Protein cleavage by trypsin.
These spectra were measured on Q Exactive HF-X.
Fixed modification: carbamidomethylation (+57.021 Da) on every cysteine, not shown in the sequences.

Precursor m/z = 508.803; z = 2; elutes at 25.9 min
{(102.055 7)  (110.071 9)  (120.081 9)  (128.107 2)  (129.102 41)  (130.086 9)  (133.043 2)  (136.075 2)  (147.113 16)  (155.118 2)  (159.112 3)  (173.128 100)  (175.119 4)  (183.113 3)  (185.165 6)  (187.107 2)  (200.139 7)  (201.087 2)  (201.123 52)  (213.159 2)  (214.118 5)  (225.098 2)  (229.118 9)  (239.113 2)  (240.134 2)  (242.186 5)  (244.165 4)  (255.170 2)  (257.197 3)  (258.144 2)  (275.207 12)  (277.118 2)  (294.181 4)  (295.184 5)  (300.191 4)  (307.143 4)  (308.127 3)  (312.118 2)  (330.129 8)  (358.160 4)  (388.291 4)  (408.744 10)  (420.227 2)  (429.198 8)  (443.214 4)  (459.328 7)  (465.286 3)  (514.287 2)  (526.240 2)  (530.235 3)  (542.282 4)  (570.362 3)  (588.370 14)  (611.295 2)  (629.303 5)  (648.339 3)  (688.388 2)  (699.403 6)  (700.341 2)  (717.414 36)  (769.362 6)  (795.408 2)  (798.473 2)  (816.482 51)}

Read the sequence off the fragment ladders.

The neutral mass of the precursor (m/z 508.803, 2+) is 1015.591 Da.

Beginning at water plus a proton (19.018), read the y ions from the C-terminus:
y1 147.113: +128.095 = K
y2 275.207: +128.094 = K
y3 388.291: +113.084 = L/I
y4 459.328: +71.037 = A
y5 588.370: +129.042 = E
y6 717.414: +129.044 = E
y7 816.482: +99.068 = V
Whole peptide (MH+) minus the last y ion: 200.12 = a mass that would fit L/I + S, or T + V

In the b series, reading runs from the N-terminus and begins at a proton (1.007):
b2 201.123: +200.116 = a mass that would fit L/I + S, or T + V
b3 300.191: +99.068 = V

These steps get as far as {200.116}VEEALKK, leaving the gaps open. Leu and Ile weigh the same, so both are written L.

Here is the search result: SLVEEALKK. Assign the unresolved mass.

200.116: SL, 200.116 by calculation
The whole peptide comes to 1015.591 Da, against 1015.591 measured.

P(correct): 99%
Peak identities:
* 102.055 = imm(E)
* 129.102 = y1-H2O
* 130.086 = y1-NH3
* 147.113 = y1
* 173.128 = a2
* 183.113 = b2-H2O
* 185.165 = internal-LV-CO
* 201.087 = internal-EA
* 201.123 = b2
* 213.159 = internal-LV
* 229.118 = internal-VE
* 242.186 = internal-LK
* 257.197 = y2-H2O
* 275.207 = y2
* 300.191 = b3
* 312.118 = internal-EEA-H2O
* 330.129 = internal-EEA
* 358.160 = internal-VEE
* 388.291 = y3
* 408.744 = y7^2
* 429.198 = internal-VEEA
* 443.214 = internal-EEAL
* 459.328 = y4
* 465.286 = y8^2
* 570.362 = y5-H2O
* 588.370 = y5
* 699.403 = y6-H2O
* 717.414 = y6
* 798.473 = y7-H2O
* 816.482 = y7